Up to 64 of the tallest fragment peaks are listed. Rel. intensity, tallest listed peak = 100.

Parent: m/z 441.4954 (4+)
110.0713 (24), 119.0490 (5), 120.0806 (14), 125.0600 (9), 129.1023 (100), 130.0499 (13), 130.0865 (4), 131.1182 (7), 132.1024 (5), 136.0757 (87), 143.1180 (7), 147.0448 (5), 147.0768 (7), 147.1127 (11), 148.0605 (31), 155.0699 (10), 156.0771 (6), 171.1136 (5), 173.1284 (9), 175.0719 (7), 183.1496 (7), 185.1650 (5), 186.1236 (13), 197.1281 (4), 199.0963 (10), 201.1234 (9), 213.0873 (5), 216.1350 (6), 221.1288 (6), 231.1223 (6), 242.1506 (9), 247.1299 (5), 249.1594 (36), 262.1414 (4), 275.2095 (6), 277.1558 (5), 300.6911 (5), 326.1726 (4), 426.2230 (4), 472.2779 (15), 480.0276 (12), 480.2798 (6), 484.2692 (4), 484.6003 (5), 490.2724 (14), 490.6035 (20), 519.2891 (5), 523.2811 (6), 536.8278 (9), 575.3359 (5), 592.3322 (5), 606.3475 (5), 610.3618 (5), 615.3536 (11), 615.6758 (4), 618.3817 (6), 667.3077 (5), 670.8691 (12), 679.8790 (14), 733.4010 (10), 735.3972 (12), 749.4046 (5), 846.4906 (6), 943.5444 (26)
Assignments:
ion	m/z
y1	147.1127
y2	275.2095
y5	618.3817
y6	733.4010
y7	846.4906
y8	943.5444
y8(2+)	472.2779
y11(2+)	615.3536
y12(2+)	679.8790
b2	277.1558
y1-H2O	129.1023
y1-NH3	130.0865
y5-H2O(2+)	300.6911
y11-H2O(2+)	606.3475
y12-H2O(2+)	670.8691
y13-NH3(2+)	735.3972
a2	249.1594
int. PLD	326.1726
imm Y	136.0757
Putative peptide: YLQETGKPLDETLKK, probability 0.99
Calculated mass: 1761.9513 Da
Intensity explained: 51%
Cleavages seen: 9 of 14
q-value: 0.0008
Source protein: Annexin A1 (ANXA1, P04083)
Taxon: Homo sapiens
Precursor neutral mass: 1761.952 Da
Stretches of unproven order: Y1-L2, T5-K7, E11-L13

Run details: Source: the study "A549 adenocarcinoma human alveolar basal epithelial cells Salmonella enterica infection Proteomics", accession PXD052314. The study's record names Escherichia coli and Homo sapiens. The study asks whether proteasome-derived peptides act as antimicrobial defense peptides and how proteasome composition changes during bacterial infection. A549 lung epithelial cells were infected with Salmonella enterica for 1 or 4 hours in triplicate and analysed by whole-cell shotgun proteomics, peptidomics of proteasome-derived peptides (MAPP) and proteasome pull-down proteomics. The sample: strain: A549; material: cells. Prep note: protease digestion skipped. Instrument = Orbitrap Exploris 480; fragmentation = HCD.